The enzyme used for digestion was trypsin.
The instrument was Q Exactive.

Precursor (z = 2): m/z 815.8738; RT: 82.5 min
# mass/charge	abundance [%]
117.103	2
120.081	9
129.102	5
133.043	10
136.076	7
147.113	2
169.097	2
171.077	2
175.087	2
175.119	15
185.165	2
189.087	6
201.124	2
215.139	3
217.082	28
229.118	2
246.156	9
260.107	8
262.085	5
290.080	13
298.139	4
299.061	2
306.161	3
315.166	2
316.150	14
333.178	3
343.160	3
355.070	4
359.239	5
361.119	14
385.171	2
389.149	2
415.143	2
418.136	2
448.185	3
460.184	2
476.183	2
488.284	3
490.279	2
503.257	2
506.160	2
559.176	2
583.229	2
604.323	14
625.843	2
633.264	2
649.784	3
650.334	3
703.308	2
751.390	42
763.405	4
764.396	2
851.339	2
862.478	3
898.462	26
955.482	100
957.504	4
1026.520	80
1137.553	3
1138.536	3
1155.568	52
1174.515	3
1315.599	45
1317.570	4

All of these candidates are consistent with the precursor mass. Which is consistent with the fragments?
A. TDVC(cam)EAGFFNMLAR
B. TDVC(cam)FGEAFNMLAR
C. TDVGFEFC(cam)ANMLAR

Selected: A, TDVC(cam)EAGFFNMLAR.

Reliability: 0.99
Fragment annotation: {"955.48": "y8", "1026.52": "y9", "1155.57": "y10", "1315.60": "y11", "751.39": "y6", "217.08": "b2", "898.46": "y7", "175.12": "y1", "604.32": "y5", "316.15": "b3", "361.12": "C(cam)EA internal", "290.08": "C(cam)E internal", "133.04": "imm. C(cam)", "120.08": "imm. F", "246.16": "y2", "260.11": "VC(cam) internal", "189.09": "a2", "359.24": "y3", "262.09": "C(cam)E-CO internal", "298.14": "b3-H2O", "1137.55": "y10-H2O", "1138.54": "y10-NH3", "649.78": "y11-NH3++", "448.19": "a4", "476.18": "b4", "490.28": "y4", "460.18": "VC(cam)EA internal", "389.15": "VC(cam)E internal"}